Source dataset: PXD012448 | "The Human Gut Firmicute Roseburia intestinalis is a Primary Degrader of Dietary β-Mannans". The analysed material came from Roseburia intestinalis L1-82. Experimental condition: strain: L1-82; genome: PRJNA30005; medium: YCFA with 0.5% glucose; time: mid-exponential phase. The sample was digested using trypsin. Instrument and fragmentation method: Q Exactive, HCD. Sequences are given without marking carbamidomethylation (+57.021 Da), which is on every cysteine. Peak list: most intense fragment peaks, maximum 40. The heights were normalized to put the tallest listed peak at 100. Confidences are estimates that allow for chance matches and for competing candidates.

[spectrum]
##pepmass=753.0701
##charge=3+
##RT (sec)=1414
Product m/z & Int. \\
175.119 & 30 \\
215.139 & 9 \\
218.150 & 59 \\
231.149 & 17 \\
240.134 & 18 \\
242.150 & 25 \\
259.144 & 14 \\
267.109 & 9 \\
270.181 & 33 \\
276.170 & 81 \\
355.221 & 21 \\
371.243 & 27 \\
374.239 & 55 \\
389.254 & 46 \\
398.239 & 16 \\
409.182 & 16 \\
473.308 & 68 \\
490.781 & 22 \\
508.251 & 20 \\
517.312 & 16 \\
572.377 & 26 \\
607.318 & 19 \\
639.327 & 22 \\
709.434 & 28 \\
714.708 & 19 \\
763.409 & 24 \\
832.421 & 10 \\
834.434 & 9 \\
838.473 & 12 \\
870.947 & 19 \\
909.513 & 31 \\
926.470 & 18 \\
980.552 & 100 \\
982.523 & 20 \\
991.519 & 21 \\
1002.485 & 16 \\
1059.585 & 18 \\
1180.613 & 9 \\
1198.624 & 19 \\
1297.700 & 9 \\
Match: FKLQEGEKVW(+31.99)AAEHVVGVAK
Confidence: 0.90
Modifications: dioxidation on W10
Formula: C103H161N27O30
Mass error: -0.8 ppm
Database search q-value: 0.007
Protein match: Reverse rubrerythrin-1 (rbr3A, C7GAM0)
Protein's organism: Roseburia intestinalis
Neutral mass: 2256.188 Da
Order not shown by the fragments: F1-K2, E5-E7, K8-V9, G17-V18, A19-K20
Annotated peaks:
218.150,y(2)
242.150,int LQ
259.144,b(2)-NH3
267.109,int EH
276.170,b(2)
355.221,y(7)++
371.243,b(3)-H2O
374.239,y(4)
389.254,b(3)
409.182,int AAEH
473.308,y(5)
490.781,y(10)++
517.312,b(4)
572.377,y(6)
639.327,b(10)++
709.434,y(7)
832.421,b(7)
838.473,y(8)
870.947,y(16)++
909.513,y(9)
926.470,y(17)-NH3++
980.552,y(10)
982.523,y(18)-H2O++
991.519,y(18)++
1059.585,b(9)
1180.613,y(11)-H2O
1198.624,y(11)